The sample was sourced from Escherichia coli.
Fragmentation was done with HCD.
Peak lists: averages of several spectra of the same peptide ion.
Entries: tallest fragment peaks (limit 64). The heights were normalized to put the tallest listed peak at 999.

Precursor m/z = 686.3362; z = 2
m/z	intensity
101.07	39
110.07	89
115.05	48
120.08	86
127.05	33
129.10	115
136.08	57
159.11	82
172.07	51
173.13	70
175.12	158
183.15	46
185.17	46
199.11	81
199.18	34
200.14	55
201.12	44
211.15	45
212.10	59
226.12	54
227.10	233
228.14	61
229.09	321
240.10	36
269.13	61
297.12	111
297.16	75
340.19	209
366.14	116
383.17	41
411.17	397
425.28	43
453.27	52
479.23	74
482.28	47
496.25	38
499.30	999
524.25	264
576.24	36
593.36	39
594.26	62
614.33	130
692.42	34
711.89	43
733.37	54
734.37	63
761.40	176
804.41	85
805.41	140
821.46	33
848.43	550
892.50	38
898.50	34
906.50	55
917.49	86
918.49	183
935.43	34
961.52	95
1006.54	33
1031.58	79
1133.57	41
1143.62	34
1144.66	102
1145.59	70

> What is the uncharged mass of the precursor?
It comes to 1370.658 Da, via (m/z − 1.00728) × 2.

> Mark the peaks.
115.05: internal-GG; 120.08: immonium F; 172.07: internal-GN; 173.13: internal-IS-CO; 175.12: y1; 200.14: internal-NI-CO; 201.12: internal-IS; 212.10: a3; 228.14: internal-NI; 229.09: internal-GGN; 240.10: b3; 269.13: a4; 297.12: b4; 383.17: a5; 411.17: b5; 482.28: y4-NH3; 496.25: a6; 499.30: y4; 524.25: b6; 594.26: b7-NH3; 614.33: y5; 761.40: y6; 848.43: y7; 961.52: y8

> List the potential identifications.
Q[-17.0265]AGGNISFDPNIR (prob. 99%)

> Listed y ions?
y1, y4, y5, y6, y7 and y8.